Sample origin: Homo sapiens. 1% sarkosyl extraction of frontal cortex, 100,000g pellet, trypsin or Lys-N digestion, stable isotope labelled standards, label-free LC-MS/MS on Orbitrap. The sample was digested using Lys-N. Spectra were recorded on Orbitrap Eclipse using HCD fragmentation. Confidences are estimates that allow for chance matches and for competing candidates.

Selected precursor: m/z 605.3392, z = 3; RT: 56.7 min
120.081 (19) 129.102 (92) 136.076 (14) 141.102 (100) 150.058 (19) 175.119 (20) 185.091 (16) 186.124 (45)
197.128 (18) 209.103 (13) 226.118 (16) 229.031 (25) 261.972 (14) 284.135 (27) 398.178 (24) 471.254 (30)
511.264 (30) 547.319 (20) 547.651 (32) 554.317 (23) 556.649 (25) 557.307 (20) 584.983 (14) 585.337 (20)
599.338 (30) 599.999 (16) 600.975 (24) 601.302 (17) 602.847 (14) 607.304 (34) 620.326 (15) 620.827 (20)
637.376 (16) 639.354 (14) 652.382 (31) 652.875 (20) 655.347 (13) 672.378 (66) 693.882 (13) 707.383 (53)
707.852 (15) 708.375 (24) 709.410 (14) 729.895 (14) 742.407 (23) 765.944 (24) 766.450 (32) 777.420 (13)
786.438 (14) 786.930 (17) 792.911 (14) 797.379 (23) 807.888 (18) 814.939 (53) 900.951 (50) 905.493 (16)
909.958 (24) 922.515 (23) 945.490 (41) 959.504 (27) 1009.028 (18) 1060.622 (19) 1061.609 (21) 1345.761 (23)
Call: [Carbamidomethyl]-KGLDPARVNVPVIGGHAG
Conf.: low
Alternatives: K[Carbamidomethyl]GLDPARVNVPVIGGHAG [low]
Localization is not certain.
Species: Homo sapiens
Peak identities under the best match:
186.124	b1
226.118	b2-NH3
284.135	y3
398.178	y5
471.254	b4
511.264	y6
554.317	b10++
599.338	precursor-H2O+++
602.847	b11++
637.376	int(PARVNV)
639.354	b6
652.382	b12++
672.378	y14++
707.383	y8
729.895	y15++
765.944	b15++
766.450	b15++ 13C
786.438	y16++
814.939	y17++